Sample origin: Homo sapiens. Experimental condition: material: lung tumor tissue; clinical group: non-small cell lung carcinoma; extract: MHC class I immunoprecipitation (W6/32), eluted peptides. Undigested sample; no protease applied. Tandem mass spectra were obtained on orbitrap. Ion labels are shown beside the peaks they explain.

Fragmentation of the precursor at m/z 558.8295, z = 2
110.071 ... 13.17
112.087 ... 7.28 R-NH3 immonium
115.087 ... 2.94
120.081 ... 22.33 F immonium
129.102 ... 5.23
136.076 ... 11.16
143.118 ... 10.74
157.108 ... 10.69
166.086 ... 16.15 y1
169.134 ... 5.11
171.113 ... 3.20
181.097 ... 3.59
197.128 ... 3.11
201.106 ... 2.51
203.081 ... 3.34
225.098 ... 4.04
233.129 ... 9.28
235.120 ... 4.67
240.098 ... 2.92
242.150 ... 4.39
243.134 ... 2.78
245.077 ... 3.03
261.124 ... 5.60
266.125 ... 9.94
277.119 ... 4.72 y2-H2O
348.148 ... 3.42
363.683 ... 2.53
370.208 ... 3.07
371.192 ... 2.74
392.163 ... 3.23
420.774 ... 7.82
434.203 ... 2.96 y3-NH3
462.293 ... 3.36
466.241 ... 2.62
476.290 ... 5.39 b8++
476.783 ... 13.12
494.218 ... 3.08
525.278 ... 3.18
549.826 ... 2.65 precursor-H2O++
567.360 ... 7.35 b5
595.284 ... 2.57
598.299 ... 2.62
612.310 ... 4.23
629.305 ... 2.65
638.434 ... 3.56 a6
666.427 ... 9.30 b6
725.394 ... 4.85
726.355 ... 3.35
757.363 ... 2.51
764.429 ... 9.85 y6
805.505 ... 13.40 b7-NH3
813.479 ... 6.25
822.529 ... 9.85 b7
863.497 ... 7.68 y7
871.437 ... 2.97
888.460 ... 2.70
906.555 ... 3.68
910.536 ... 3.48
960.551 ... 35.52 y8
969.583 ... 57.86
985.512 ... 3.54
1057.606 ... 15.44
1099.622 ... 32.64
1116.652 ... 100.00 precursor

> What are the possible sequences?
RPVTLVREF
Estimated confidence: 0.99